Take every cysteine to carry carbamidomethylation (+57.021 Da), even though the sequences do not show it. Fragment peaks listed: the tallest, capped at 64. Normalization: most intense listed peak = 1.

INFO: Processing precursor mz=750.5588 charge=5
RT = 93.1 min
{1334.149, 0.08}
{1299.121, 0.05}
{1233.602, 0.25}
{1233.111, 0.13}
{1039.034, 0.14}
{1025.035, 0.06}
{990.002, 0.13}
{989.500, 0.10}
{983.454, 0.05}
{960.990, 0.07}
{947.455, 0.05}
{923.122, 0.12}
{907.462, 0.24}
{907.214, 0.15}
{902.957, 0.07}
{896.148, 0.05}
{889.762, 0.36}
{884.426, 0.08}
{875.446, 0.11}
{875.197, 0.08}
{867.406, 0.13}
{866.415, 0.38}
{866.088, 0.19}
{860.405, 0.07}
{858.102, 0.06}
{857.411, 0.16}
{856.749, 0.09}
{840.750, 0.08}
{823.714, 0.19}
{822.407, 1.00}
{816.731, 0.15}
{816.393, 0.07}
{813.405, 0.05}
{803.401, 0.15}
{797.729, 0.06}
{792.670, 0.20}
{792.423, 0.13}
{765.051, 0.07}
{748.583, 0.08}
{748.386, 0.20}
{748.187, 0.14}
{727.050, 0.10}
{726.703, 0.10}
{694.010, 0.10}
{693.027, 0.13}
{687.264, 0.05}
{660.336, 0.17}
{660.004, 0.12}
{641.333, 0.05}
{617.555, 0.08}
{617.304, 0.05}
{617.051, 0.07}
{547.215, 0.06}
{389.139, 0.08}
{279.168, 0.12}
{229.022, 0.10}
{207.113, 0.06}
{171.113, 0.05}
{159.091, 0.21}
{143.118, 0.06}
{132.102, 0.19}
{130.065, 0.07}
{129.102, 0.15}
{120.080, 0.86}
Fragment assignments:
| m/z | ion |
|---|---|
| 132.10 | y1 +L |
| 279.17 | y2 +F |
| 983.45 | y9 |
| 960.99 | b18++ |
| 989.50 | b19++ +G |
| 660.00 | b19+++ |
| 1039.03 | b20++ +V |
| 693.03 | b20+++ |
| 726.70 | b21+++ +T |
| 765.05 | b22+++ +D |
| 803.40 | b23+++ +D |
| 1233.11 | b24++ +G |
| 822.41 | b24+++ |
| 866.09 | b25+++ +M |
| 1334.15 | b26++ +A |
| 889.76 | b26+++ |
| 143.12 | int LG-CO |
| 171.11 | int LG |
| 120.08 | imm F |
| 159.09 | imm W |
| 660.34 | b19+++ 13C |
| 866.42 | b25+++ 13C |
| 990.00 | b19++ 13C |
Call: KADRAGVLAGHDNRVSCLGVTDDGMAVATGSWDSFL (0.90)
Mods: only the fixed ones; Chemical formula: C158H250N48O54S2; Calculated monoisotopic mass: 3747.7733 Da; Intensity explained: 54%; Bonds covered: 12 of 35; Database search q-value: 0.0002; Protein: Guanine nucleotide-binding protein G(I)/G(S)/G(T) subunit beta-1 (GNB1, P62873); Residues: 301-336; Taxon: Homo sapiens

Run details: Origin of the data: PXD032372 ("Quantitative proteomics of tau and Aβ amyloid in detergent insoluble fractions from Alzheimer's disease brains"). Sample organism: Homo sapiens. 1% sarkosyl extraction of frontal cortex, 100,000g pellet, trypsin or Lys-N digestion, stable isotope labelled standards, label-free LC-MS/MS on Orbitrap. Recorded for this sample: material: frontal cortex; clinical group: Alzheimer's disease. Proteins were cut into peptides with Lys-N. Setup: Orbitrap Eclipse, HCD.